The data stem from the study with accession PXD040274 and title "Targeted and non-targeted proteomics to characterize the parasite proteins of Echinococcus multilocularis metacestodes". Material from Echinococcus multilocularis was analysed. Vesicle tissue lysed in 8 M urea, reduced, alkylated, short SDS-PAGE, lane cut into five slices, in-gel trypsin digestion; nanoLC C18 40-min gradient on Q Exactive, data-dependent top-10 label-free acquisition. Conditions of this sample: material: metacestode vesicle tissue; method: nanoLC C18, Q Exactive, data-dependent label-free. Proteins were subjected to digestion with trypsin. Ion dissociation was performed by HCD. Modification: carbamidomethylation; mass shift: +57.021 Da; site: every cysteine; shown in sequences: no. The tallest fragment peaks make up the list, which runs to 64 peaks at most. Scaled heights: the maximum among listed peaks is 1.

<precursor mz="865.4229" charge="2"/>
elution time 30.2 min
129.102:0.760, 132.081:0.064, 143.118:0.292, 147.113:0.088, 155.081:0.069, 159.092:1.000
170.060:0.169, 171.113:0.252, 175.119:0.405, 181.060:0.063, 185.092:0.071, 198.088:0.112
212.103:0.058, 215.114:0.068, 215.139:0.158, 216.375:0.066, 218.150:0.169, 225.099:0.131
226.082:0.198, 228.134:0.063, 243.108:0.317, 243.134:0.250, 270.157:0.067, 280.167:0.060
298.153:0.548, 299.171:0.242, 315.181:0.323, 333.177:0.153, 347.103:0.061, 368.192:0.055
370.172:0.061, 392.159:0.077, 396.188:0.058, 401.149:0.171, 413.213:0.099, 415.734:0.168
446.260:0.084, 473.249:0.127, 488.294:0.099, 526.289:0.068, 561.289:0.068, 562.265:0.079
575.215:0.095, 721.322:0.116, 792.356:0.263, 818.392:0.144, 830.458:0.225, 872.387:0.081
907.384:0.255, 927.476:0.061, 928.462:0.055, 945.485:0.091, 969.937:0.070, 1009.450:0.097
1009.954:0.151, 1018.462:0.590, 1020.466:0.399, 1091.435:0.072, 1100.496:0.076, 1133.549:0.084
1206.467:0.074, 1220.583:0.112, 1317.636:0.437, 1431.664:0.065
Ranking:
#1 AVQNPSILDACDIDAK | 0.99
Mods: only the fixed ones
Chemical formula: C72H120N20O27S
Error: -2.3 ppm
Explained intensity: 37%
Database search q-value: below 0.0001
Observed mass: 1728.831 Da
Order not shown by the fragments: A1-V2
Marked peaks: y1-H2O 129.10, a2 143.12, y1 147.11, b2 171.11, y2 218.15, b3 299.17, y3 333.18, int. DAC 347.10, b4-NH3 396.19, b4 413.21, y4 446.26, int. PSILD 526.29, y5 561.29, y6 721.32, y7 792.36, y8 907.38, y9 1020.47, y10 1133.55, y11 1220.58, y12 1317.64